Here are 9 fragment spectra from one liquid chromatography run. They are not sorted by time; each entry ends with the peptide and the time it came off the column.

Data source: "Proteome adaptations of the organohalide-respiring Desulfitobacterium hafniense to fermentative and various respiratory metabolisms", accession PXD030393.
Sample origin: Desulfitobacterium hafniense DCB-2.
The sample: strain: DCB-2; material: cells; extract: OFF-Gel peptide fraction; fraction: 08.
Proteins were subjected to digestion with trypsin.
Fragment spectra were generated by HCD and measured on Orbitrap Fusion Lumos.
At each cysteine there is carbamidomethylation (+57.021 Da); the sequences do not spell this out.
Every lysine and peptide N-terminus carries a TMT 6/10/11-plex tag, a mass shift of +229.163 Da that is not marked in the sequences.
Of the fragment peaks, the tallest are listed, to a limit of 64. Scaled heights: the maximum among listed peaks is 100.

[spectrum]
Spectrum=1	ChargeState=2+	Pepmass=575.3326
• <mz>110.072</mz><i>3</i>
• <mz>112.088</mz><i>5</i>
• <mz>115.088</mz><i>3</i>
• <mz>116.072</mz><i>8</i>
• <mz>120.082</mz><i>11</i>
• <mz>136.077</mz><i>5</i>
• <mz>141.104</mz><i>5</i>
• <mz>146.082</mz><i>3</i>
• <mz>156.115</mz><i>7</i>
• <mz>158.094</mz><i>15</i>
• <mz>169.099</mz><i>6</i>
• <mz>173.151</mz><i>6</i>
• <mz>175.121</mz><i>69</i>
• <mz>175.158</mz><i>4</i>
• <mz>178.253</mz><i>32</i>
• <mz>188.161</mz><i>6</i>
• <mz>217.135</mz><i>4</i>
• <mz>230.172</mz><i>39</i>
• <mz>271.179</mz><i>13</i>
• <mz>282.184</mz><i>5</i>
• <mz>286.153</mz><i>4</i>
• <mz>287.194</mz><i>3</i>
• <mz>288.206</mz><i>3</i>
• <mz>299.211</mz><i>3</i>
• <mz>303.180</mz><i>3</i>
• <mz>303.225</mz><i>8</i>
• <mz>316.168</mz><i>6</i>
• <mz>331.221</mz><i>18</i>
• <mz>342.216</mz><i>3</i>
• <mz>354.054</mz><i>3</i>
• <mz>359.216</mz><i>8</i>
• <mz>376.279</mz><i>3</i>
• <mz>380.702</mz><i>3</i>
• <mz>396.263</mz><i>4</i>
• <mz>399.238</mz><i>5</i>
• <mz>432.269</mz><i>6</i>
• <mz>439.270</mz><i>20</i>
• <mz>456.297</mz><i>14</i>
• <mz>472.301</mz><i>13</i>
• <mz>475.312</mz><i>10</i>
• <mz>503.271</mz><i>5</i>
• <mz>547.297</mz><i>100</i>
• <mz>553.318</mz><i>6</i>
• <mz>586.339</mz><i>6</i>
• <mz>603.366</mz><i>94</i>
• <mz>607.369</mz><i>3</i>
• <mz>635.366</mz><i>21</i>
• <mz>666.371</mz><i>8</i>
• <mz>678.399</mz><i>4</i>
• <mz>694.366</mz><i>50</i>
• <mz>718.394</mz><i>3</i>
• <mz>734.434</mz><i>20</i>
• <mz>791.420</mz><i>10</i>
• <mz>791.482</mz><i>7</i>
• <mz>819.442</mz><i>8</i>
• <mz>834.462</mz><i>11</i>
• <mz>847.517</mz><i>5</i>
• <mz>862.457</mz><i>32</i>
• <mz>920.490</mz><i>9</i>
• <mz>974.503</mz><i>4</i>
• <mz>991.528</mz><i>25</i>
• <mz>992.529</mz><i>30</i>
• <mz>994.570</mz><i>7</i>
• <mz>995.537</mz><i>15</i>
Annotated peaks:
- y1, 175.121
- y2, 288.206
- y4, 456.297
- y5, 603.366
- y6, 718.394
- y7, 819.442
- b1, 331.221
- b2, 432.269
- b3, 547.297
- b4, 694.366
- b5, 791.420
- b6, 862.457
- y1-NH3, 158.094
- y2-NH3, 271.179
- y3-NH3, 342.216
- y4-NH3, 439.270
- y5-NH3, 586.339
- a1, 303.225
- a4, 666.371
- a6, 834.462
- int PA-CO, 141.104
- int PA, 169.099
- int PAL, 282.184
- int FPA, 316.168
- R-NH3 immonium, 112.088
- F immonium, 120.082
- cleaved tag, 230.172
Match: TTDFPALR (secure, 99%)
RT: 79.7 min

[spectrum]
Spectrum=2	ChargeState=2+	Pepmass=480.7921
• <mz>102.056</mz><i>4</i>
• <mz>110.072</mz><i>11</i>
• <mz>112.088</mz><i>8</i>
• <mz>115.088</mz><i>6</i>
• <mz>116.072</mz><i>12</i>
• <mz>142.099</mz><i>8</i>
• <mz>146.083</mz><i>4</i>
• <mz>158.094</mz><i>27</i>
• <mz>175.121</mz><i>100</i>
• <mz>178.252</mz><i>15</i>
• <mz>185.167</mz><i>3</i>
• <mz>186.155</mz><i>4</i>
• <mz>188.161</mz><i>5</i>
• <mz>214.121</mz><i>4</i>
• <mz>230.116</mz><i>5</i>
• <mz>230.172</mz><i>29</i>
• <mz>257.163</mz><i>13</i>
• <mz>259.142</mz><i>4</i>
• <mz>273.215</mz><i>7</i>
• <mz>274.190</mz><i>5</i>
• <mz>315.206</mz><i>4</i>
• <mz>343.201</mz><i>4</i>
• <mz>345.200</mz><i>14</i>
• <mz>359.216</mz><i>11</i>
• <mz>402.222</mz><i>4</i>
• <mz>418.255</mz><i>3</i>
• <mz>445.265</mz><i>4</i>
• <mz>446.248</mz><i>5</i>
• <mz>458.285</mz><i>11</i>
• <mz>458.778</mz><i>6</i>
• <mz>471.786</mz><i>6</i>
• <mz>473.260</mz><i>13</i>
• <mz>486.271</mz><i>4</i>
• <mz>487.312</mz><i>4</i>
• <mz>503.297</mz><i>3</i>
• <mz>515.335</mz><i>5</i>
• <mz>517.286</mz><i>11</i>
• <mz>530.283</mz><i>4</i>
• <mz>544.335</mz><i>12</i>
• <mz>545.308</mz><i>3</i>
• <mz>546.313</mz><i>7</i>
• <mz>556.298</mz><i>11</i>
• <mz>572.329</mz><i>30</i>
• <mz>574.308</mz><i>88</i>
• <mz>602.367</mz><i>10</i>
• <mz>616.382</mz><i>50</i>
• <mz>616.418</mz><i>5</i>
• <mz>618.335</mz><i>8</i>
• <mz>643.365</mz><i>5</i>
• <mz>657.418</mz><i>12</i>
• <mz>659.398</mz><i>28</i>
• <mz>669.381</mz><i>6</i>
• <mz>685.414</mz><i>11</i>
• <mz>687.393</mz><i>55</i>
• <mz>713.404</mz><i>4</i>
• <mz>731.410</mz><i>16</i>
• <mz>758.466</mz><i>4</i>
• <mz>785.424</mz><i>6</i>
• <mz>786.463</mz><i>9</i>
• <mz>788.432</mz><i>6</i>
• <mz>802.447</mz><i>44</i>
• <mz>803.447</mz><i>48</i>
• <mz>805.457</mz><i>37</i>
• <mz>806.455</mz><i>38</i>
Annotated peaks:
- y1, 175.121
- y2, 274.190
- y5, 515.335
- y6, 602.367
- b1, 359.216
- b2, 446.248
- b3, 517.286
- b4, 574.308
- b5, 687.393
- b6, 786.463
- y1-NH3, 158.094
- y2-NH3, 257.163
- b4-H2O, 556.298
- b5-H2O, 669.381
- a2, 418.255
- a4, 546.313
- a5, 659.398
- a6, 758.466
- precursor-H2O++, 471.786
- E immonium, 102.056
- R-NH3 immonium, 112.088
- cleaved tag, 230.172
Match: ESAGLVR (secure, 98%)
RT: 59.0 min

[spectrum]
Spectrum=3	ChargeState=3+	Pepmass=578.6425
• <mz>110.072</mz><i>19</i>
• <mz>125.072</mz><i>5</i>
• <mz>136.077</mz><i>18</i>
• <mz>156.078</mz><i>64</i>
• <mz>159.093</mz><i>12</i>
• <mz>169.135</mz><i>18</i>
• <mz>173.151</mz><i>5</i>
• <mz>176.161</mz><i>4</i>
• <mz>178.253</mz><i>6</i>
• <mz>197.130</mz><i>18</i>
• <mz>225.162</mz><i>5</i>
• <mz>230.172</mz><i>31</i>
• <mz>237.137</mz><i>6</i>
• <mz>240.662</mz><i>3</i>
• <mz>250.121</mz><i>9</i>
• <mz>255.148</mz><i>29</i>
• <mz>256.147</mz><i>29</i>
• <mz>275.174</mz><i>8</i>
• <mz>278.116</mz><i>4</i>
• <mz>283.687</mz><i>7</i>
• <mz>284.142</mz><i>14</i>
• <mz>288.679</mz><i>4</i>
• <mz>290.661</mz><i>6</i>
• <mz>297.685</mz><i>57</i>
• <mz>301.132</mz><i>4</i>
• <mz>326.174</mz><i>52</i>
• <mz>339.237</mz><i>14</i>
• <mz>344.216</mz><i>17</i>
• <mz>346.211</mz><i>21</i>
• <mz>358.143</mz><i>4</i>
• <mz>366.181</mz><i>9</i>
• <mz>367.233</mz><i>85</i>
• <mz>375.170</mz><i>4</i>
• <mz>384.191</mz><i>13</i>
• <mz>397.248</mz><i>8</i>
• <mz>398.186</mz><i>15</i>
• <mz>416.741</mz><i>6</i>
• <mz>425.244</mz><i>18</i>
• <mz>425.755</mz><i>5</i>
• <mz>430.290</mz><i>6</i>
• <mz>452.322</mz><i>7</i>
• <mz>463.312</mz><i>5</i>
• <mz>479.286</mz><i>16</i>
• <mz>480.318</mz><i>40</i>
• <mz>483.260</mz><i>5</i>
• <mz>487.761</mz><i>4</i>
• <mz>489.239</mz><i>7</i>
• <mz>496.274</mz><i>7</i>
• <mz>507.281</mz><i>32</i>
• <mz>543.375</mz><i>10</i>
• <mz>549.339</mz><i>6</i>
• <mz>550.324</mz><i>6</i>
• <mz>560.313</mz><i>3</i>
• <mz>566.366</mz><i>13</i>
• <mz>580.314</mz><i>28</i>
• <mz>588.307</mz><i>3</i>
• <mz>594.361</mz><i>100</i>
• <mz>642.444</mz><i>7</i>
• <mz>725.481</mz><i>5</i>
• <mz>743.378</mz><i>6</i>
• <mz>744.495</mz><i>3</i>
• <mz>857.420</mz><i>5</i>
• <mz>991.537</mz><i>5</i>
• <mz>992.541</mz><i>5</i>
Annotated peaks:
- y1, 156.078
- y2, 255.148
- y3, 384.191
- y4, 483.260
- y5, 580.314
- y5++, 290.661
- y6, 743.378
- y7, 857.420
- b1, 367.233
- b2, 480.318
- b2++, 240.662
- b3, 594.361
- b3++, 297.685
- b4++, 346.211
- b6, 991.537
- b6++, 496.274
- y2-H2O, 237.137
- y3-H2O, 366.181
- b3-H2O++, 288.679
- b6-NH3++, 487.761
- a1, 339.237
- a2, 452.322
- a3, 566.366
- int PV-CO, 169.135
- int PV, 197.130
- int NY-CO, 250.121
- int PW-CO, 256.147
- int NY, 278.116
- int PW, 284.142
- int WN, 301.132
- int PVE, 326.174
- int NYP, 375.170
- int NPW, 398.186
- int PVEV, 425.244
- int YPVE, 489.239
- H immonium, 110.072
- Y immonium, 136.077
- W immonium, 159.093
- cleaved tag, 230.172
- b6 isotope, 992.541
Match: HINPWNYPVEVH (secure, 99%)
RT: 83.3 min

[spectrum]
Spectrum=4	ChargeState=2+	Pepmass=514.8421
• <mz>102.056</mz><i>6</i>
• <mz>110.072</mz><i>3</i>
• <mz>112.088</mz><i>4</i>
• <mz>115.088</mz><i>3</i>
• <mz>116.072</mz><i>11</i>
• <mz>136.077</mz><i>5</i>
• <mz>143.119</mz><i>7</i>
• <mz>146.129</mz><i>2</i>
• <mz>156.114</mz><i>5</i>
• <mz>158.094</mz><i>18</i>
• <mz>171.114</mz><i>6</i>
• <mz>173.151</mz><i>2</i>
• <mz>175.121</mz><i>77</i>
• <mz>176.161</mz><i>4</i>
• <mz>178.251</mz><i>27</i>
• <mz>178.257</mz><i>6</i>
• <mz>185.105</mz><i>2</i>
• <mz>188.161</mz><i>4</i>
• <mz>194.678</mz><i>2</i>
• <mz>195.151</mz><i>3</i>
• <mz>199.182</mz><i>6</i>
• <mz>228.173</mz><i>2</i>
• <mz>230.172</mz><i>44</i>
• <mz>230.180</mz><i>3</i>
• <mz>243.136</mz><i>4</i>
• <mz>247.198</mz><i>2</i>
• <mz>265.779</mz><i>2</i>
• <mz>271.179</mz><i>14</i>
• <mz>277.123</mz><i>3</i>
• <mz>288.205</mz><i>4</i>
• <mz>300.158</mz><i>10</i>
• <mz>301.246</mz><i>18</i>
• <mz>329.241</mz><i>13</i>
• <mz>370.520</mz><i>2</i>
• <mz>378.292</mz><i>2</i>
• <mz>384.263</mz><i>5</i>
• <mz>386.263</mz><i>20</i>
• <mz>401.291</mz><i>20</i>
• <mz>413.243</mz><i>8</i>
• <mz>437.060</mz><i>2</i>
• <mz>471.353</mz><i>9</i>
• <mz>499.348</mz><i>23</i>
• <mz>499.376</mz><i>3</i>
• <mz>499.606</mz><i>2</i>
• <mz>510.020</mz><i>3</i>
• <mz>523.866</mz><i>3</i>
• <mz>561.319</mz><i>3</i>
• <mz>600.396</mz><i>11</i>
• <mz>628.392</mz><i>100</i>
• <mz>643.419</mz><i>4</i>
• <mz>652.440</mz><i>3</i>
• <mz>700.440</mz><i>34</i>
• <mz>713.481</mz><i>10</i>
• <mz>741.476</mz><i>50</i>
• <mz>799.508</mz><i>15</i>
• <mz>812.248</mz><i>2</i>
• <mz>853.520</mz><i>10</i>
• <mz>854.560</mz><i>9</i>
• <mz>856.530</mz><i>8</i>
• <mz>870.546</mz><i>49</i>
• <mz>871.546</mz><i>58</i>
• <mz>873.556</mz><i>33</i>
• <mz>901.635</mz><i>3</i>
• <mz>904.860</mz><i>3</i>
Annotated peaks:
- y1, 175.121
- y2, 288.205
- y3, 401.291
- y5, 643.419
- y6, 700.440
- b1, 329.241
- b2, 386.263
- b3, 499.348
- b4, 628.392
- b5, 741.476
- b6, 854.560
- y1-NH3, 158.094
- y2-NH3, 271.179
- y3-NH3, 384.263
- a1, 301.246
- a3, 471.353
- a4, 600.396
- a5, 713.481
- int GI-CO, 143.119
- int GI, 171.114
- int IE, 243.136
- int GIE, 300.158
- int GIEL, 413.243
- E immonium, 102.056
- R-NH3 immonium, 112.088
- cleaved tag, 230.172
Match: VGIELLR (secure, 99%)
RT: 91.7 min

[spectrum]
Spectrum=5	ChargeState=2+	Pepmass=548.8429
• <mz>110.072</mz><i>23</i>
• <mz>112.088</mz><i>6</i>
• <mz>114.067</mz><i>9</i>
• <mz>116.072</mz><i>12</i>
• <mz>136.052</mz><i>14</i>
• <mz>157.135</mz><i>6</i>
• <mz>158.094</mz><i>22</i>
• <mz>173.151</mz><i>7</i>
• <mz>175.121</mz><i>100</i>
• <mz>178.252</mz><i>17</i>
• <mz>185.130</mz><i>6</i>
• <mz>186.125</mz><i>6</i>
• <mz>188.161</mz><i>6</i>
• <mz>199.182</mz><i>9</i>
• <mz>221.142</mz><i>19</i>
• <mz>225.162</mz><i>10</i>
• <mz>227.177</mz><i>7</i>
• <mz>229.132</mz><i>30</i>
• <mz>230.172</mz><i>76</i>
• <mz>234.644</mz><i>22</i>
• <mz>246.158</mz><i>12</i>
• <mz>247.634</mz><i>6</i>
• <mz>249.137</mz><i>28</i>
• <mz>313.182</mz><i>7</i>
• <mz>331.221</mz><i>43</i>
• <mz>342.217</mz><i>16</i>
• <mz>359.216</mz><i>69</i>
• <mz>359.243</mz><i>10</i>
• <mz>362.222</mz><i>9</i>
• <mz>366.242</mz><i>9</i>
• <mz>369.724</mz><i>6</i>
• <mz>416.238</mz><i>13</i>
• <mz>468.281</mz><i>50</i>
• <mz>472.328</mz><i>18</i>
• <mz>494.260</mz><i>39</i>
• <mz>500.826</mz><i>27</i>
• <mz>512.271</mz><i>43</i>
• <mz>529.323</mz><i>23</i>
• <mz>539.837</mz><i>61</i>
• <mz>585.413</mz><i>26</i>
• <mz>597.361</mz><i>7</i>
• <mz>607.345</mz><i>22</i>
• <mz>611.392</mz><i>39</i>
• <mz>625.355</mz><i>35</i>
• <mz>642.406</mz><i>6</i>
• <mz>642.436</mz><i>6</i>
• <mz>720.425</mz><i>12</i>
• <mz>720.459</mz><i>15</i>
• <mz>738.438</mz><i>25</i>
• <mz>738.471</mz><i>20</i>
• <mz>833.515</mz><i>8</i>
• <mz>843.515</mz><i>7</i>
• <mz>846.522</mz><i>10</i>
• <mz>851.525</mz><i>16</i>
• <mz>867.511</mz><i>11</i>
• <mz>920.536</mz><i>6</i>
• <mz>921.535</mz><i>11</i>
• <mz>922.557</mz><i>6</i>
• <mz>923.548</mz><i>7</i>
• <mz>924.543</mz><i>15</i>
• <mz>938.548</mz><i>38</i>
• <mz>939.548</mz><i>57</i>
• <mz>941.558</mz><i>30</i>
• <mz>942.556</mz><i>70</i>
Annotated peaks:
- y1, 175.121
- y2, 246.158
- y3, 359.243
- y4, 472.328
- y5, 585.413
- y6, 738.471
- b1, 359.216
- b2, 512.271
- b3, 625.355
- b4, 738.438
- b4++, 369.724
- b5, 851.525
- b6, 922.557
- y1-NH3, 158.094
- y2-NH3, 229.132
- y3-NH3, 342.217
- b2-H2O, 494.260
- b3-H2O, 607.345
- b4-H2O, 720.425
- b5-H2O, 833.515
- a1, 331.221
- a3, 597.361
- precursor-H2O++, 539.837
- int LA-CO, 157.135
- int LA, 185.130
- int IL-CO, 199.182
- int IL, 227.177
- H immonium, 110.072
- R-NH3 immonium, 112.088
- cleaved tag, 230.172
Match: EH(ox)ILLAR (probable, 90%)
RT: 64.2 min

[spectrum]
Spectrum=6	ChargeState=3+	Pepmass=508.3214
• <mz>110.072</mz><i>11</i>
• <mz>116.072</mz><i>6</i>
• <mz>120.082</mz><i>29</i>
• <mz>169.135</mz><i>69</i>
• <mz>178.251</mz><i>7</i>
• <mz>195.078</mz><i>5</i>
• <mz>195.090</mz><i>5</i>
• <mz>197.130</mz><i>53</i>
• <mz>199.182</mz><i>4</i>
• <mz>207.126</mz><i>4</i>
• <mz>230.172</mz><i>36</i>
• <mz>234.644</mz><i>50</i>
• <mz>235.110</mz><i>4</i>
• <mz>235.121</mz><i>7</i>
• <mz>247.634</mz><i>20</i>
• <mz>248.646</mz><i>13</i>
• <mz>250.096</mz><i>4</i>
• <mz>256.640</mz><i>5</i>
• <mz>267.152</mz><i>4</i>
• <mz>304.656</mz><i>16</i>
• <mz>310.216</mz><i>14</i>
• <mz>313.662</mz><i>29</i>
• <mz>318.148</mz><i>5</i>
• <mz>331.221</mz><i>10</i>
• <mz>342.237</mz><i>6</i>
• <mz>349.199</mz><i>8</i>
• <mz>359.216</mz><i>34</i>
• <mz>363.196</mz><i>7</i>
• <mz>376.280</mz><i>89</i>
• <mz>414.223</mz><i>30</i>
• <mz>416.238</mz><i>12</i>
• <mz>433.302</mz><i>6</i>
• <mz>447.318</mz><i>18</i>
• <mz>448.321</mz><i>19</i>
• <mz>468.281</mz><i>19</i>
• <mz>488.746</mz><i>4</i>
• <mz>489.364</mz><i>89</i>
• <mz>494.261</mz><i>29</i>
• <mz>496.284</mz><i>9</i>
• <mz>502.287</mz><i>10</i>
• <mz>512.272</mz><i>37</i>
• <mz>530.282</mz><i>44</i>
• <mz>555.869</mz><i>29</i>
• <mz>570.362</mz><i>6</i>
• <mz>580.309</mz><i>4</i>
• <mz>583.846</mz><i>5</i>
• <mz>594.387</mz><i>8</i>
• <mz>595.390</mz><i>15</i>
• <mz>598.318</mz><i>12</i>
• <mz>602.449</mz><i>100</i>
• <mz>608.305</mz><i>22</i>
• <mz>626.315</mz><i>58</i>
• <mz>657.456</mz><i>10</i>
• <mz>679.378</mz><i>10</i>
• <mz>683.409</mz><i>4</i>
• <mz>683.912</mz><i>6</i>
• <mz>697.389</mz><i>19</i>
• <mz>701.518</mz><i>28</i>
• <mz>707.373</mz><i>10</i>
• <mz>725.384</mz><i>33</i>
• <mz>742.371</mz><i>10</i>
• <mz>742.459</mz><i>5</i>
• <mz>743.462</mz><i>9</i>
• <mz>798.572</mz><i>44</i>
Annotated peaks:
- y1, 376.280
- y2, 489.364
- y3, 602.449
- y4, 701.518
- y5, 798.572
- b1, 359.216
- b2, 512.272
- b2++, 256.640
- b3, 626.315
- b3++, 313.662
- b4, 725.384
- b4++, 363.196
- b2-H2O, 494.261
- b2-H2O++, 247.634
- b3-H2O, 608.305
- b3-H2O++, 304.656
- b4-H2O, 707.373
- a1, 331.221
- a3, 598.318
- a4, 697.389
- int VP-CO, 169.135
- int VP, 197.130
- int PVI, 310.216
- H immonium, 110.072
- cleaved tag, 230.172
Match: EH(ox)NVPVIIK (probable, 90%)
RT: 73.5 min

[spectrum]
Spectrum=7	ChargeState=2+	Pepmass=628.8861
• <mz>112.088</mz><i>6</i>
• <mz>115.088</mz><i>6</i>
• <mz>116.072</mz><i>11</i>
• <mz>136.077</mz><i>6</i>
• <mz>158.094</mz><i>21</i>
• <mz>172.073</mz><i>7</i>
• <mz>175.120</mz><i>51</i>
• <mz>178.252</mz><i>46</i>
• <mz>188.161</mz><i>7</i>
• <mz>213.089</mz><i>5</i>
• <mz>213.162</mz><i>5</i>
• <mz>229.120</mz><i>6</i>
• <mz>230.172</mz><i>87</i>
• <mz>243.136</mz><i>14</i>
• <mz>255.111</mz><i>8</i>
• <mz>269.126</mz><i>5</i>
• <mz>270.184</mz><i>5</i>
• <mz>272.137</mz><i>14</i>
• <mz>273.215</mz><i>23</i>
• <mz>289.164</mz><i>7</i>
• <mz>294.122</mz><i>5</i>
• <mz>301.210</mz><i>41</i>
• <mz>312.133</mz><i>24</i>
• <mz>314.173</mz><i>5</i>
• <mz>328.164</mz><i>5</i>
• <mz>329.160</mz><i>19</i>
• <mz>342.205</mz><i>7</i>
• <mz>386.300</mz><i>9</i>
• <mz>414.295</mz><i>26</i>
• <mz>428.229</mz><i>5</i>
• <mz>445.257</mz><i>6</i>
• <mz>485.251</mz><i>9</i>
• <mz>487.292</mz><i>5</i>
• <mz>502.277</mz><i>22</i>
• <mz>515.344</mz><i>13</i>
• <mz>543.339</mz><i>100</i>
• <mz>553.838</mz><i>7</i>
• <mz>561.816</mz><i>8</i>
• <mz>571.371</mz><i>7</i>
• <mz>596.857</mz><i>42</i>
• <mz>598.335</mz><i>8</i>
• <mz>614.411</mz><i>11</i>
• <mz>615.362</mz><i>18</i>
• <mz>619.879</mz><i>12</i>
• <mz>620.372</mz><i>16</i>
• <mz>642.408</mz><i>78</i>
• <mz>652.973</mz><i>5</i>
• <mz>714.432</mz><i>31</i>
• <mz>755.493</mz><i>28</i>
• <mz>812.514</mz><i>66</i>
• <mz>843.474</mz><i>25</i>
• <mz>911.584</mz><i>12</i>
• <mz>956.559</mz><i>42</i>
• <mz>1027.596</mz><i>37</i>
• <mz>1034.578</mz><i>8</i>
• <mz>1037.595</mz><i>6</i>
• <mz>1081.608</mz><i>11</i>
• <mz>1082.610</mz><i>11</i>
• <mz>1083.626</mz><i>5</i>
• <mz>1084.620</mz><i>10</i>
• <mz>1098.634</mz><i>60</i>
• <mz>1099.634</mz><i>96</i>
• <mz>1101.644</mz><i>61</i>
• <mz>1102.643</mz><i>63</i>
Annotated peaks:
- y1, 175.120
- y2, 289.164
- y4, 445.257
- y5, 502.277
- y6, 615.362
- y7, 714.432
- y8, 843.474
- y9, 956.559
- b1, 301.210
- b2, 414.295
- b3, 543.339
- b4, 642.408
- b5, 755.493
- b6, 812.514
- b7, 911.584
- y1-NH3, 158.094
- y2-NH3, 272.137
- y3-NH3, 329.160
- y4-NH3, 428.229
- y5-NH3, 485.251
- y6-NH3, 598.335
- a1, 273.215
- a2, 386.300
- a3, 515.344
- a4, 614.411
- precursor-H2O++, 619.879
- precursor-NH3++, 620.372
- int GN, 172.073
- int VI, 213.162
- int EV, 229.120
- int LE, 243.136
- int VIG, 270.184
- int GVGN, 328.164
- int LEV, 342.205
- R-NH3 immonium, 112.088
- cleaved tag, 230.172
Match: ALEVIGVGNR (secure, 99%)
RT: 84.4 min

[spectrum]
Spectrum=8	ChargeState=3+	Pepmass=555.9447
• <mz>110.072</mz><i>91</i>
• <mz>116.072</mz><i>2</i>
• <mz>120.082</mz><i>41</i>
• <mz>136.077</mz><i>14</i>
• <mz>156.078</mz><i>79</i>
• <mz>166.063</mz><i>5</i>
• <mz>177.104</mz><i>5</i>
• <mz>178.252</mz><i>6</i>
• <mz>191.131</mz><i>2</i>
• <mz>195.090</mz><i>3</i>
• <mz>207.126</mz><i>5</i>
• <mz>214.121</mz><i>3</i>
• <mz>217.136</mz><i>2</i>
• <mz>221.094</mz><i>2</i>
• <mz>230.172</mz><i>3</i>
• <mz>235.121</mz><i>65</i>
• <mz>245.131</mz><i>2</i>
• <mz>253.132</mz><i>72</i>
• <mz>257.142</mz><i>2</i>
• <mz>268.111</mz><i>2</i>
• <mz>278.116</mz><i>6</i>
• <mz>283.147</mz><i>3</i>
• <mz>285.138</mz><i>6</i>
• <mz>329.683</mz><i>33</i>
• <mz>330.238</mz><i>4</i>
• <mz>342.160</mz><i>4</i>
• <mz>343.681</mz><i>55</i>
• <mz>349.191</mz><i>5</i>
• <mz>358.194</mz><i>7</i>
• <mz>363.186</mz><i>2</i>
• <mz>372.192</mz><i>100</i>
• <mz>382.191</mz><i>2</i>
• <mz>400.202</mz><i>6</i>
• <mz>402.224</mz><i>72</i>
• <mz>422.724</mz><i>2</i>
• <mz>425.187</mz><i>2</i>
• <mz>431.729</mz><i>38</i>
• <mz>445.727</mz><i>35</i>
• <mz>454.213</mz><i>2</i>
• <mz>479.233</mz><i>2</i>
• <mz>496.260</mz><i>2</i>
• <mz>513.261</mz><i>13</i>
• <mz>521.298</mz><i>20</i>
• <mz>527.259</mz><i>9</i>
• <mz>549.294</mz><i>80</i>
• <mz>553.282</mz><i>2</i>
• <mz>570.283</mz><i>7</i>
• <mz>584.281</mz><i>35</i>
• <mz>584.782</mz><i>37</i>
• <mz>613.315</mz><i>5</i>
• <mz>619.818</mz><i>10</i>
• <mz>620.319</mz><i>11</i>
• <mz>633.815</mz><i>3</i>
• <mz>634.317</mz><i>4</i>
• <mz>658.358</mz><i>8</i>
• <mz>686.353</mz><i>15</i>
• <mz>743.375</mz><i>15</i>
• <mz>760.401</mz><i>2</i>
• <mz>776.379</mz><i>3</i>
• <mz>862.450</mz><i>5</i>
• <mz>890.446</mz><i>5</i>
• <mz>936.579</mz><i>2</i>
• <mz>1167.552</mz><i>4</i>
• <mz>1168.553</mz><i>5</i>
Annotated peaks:
- y1, 156.078
- y2, 253.132
- y3, 400.202
- y6, 613.315
- y7, 776.379
- b2, 402.224
- b3, 549.294
- b4, 686.353
- b4++, 343.681
- b5, 743.375
- b5++, 372.192
- b6, 890.446
- b6++, 445.727
- b7++, 527.259
- b9, 1167.552
- b9++, 584.281
- b10++, 633.815
- y2-H2O, 235.121
- y3-H2O, 382.191
- b5-H2O++, 363.186
- a3, 521.298
- a4, 658.358
- a6, 862.450
- int HG, 195.090
- int GGV, 214.121
- int FP-CO, 217.136
- int YG, 221.094
- int FP, 245.131
- int FH-CO, 257.142
- int YGG, 278.116
- int FH, 285.138
- int FHG, 342.160
- int GFYG, 425.187
- H immonium, 110.072
- F immonium, 120.082
- Y immonium, 136.077
- cleaved tag, 230.172
- b9++ isotope, 584.782
- b10++ isotope, 634.317
- b9 isotope, 1168.553
Match: GDFHGFYGGVFPH (secure, 99%)
RT: 91.1 min

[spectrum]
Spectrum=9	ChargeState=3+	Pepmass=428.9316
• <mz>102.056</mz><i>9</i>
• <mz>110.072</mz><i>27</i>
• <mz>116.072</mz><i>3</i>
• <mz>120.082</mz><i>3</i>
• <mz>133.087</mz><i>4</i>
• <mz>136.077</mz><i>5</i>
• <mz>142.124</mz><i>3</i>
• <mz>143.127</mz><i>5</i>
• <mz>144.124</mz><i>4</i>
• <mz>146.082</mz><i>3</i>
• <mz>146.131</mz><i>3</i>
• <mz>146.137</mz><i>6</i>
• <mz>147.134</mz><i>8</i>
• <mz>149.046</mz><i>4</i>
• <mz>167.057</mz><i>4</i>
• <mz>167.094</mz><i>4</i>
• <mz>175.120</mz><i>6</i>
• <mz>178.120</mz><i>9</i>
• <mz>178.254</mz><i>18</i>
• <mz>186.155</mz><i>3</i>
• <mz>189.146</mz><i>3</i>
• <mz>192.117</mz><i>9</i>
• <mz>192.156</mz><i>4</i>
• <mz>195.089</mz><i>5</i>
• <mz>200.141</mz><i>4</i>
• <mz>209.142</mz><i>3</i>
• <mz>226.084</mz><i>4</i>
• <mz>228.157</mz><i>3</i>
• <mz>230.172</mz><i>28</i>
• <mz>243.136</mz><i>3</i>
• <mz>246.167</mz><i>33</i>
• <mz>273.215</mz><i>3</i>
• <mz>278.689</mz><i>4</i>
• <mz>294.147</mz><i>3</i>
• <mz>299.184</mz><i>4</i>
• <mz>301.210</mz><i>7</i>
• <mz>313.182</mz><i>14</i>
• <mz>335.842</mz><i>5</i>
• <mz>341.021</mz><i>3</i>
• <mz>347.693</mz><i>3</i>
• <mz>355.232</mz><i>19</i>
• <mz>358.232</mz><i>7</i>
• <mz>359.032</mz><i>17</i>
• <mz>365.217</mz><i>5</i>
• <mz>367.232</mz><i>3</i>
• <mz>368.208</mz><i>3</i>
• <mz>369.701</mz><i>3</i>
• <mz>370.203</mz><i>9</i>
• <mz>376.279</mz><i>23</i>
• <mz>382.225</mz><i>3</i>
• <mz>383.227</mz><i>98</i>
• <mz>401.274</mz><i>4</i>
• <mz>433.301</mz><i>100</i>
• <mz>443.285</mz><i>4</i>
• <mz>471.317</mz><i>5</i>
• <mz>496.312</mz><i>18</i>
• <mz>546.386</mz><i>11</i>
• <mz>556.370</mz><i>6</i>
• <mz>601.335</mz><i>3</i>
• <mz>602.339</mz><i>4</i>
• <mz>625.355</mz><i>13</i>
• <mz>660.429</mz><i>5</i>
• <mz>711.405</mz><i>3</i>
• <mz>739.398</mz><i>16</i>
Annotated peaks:
- y1, 376.279
- y2, 433.301
- y3, 546.386
- y4, 660.429
- b1, 383.227
- b1++, 192.117
- b2, 496.312
- b3, 625.355
- b3++, 313.182
- b4, 739.398
- b4++, 370.203
- a1, 355.232
- a4, 711.405
- int IE, 243.136
- E immonium, 102.056
- H immonium, 110.072
- cleaved tag, 230.172
Match: H(ox)IENIGK (probable, 90%)
RT: 55.2 min